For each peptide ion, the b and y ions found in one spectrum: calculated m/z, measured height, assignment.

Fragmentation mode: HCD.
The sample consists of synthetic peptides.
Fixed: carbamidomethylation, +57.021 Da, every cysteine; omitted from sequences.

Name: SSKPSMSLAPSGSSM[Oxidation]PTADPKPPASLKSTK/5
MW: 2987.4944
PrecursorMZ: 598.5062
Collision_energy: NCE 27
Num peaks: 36
147.113 38 y(1)
175.071 33 b(2)
303.166 70 b(3)
335.193 32 y(3)
353.165 58 b(7)^2
385.236 224 y(11)^3
400.219 15 b(4)
409.707 131 b(8)^2
416.250 22 y(8)^2
445.226 136 b(9)^2
464.777 616 y(9)^2
493.752 17 b(10)^2
513.291 178 y(15)^3
528.824 18 y(10)^2
537.268 35 b(11)^2
562.303 23 y(16)^3
577.351 902 y(11)^2
591.313 25 y(17)^3
618.292 45 b(6)
634.864 45 y(12)^2
639.331 53 y(19)^3
668.342 70 y(20)^3
670.383 109 y(13)^2
700.693 999 y(21)^3
705.324 205 b(7)
720.906 46 y(14)^2
724.372 108 y(22)^3
726.329 34 b(15)^2
769.433 498 y(15)^2
818.408 248 b(8)
831.493 47 y(8)
889.445 317 b(9)
928.546 299 y(9)
958.493 43 y(19)^2
1002.009 46 y(20)^2
1153.694 52 y(11)

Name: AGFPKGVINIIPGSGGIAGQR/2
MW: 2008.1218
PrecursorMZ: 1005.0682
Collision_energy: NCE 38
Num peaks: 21
175.119 139 y(1)
276.134 55 b(3)
360.199 22 y(3)
373.187 77 b(4)
431.236 21 y(4)
558.303 83 b(6)
657.372 88 b(7)
658.363 54 y(7)
745.395 53 y(8)
770.456 25 b(8)
802.417 57 y(9)
867.505 26 y(18)^2
884.499 16 b(9)
899.469 999 y(10)
1012.553 361 y(11)
1125.637 152 y(12)
1239.680 289 y(13)
1352.765 260 y(14)
1451.833 46 y(15)
1508.854 143 y(16)
1636.949 26 y(17)

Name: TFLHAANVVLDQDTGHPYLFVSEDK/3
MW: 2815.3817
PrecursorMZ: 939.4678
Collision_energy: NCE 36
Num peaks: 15
147.113 438 y(1)
249.123 543 b(2)
262.140 854 y(2)
391.182 176 y(3)
478.214 717 y(4)
499.266 323 b(4)
570.303 280 b(5)
577.283 347 y(5)
641.341 206 b(6)
724.351 228 y(6)
755.383 314 b(7)
837.435 177 y(7)
854.452 467 b(8)
953.520 181 b(9)
1097.551 999 y(9)

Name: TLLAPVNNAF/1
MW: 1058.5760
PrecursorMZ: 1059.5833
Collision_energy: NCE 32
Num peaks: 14
166.086 23 y(1)
215.139 999 b(2)
237.123 51 y(2)
328.223 926 b(3)
351.166 42 y(3)
399.260 312 b(4)
465.209 157 y(4)
564.278 33 y(5)
595.381 42 b(6)
661.330 914 y(6)
709.424 10 b(7)
732.367 162 y(7)
823.467 19 b(8)
894.504 19 b(9)

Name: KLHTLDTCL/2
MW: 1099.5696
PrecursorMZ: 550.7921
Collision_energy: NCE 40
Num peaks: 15
132.102 864 y(1)
240.650 32 b(4)^2
242.186 216 b(2)
292.133 999 y(2)
297.192 58 b(5)^2
354.706 367 b(6)^2
379.245 606 b(3)
393.180 64 y(3)
405.229 264 b(7)^2
480.293 286 b(4)
485.245 35 b(8)^2
593.377 314 b(5)
708.404 473 b(6)
809.452 246 b(7)
969.482 45 b(8)

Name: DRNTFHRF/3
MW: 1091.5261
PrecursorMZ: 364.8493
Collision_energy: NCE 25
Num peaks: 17
166.086 20 y(1)
230.127 227 y(3)^2
244.117 29 b(4)^2
272.135 43 b(2)
303.661 106 y(4)^2
322.187 141 y(2)
354.185 34 y(5)^2
386.178 178 b(3)
386.180 178 b(6)^2
411.206 13 y(6)^2
459.246 999 y(3)
464.231 17 b(7)^2
487.226 523 b(4)
606.315 162 y(4)
634.294 66 b(5)
707.362 5 y(5)
771.353 4 b(6)

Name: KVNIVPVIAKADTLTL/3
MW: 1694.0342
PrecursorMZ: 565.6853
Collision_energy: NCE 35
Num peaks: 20
132.102 882 y(1)
228.171 57 b(2)
233.150 937 y(2)
277.687 37 b(5)^2
326.213 78 b(6)^2
342.214 73 b(3)
455.298 376 b(4)
554.366 999 b(5)
567.374 67 b(11)^2
624.887 111 b(12)^2
651.419 92 b(6)
675.411 101 b(13)^2
731.953 55 b(14)^2
750.487 426 b(7)
761.440 42 y(7)
782.477 62 b(15)^2
832.477 59 y(8)
863.571 218 b(8)
934.608 218 b(9)
945.562 31 y(9)

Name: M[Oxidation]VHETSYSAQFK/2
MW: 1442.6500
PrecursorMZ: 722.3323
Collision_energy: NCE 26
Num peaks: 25
147.113 69 y(1)
247.111 55 b(2)
294.181 195 y(2)
384.170 194 b(3)
422.240 43 y(3)
476.197 15 b(8)^2
493.277 36 y(4)
511.716 21 b(9)^2
513.213 137 b(4)
575.745 45 b(10)^2
580.309 57 y(5)
599.280 999 y(10)^2
614.260 42 b(5)
648.815 44 y(11)^2
701.292 20 b(6)
743.372 49 y(6)
830.404 81 y(7)
864.356 46 b(7)
931.452 298 y(8)
951.388 44 b(8)
1022.425 66 b(9)
1060.495 270 y(9)
1150.483 147 b(10)
1197.553 218 y(10)
1297.552 53 b(11)

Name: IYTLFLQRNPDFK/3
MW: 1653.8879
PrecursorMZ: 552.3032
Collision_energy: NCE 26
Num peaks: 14
147.113 24 y(1)
277.155 127 b(2)
294.181 151 y(2)
378.202 22 b(3)
506.261 21 y(4)
509.277 26 y(8)^2
582.812 84 y(9)^2
639.354 118 y(10)^2
689.878 999 y(11)^2
771.409 425 y(12)^2
776.405 7 y(6)
904.464 17 y(7)
1017.548 9 y(8)
1164.616 6 y(9)

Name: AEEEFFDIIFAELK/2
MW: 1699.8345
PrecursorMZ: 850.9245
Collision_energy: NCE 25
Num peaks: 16
147.113 45 y(1)
201.087 675 b(2)
260.197 215 y(2)
330.130 364 b(3)
389.239 131 y(3)
459.172 306 b(4)
460.277 210 y(4)
606.241 177 b(5)
607.345 426 y(5)
720.429 425 y(6)
833.513 230 y(7)
948.540 632 y(8)
1095.609 999 y(9)
1242.677 553 y(10)
1371.719 256 y(11)
1500.762 179 y(12)

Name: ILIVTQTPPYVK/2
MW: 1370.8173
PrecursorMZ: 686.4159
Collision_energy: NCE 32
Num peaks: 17
147.113 64 y(1)
227.175 999 b(2)
246.181 42 y(2)
340.259 290 b(3)
416.732 5 y(7)^2
439.328 37 b(4)
467.256 26 y(8)^2
506.297 76 y(4)
540.376 12 b(5)
573.332 13 y(10)^2
603.350 764 y(5)
704.398 246 y(6)
832.456 78 y(7)
933.504 419 y(8)
1032.572 327 y(9)
1145.656 216 y(10)
1258.741 17 y(11)

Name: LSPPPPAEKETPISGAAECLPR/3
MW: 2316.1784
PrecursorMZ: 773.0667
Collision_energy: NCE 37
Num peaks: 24
175.119 99 y(1)
201.123 161 b(2)
272.172 267 y(2)
298.176 500 b(3)
385.256 83 y(3)
537.274 125 y(10)^2
545.286 330 y(4)
674.329 233 y(5)
745.366 286 y(6)
764.893 44 y(14)^2
816.403 169 y(7)
873.425 502 y(8)
913.459 157 y(17)^2
960.457 999 y(9)
961.986 686 y(18)^2
1010.512 205 y(19)^2
1073.541 185 y(10)
1147.599 42 b(11)
1170.594 911 y(11)
1271.641 240 y(12)
1400.684 248 y(13)
1528.779 126 y(14)
1825.911 119 y(17)
1922.964 40 y(18)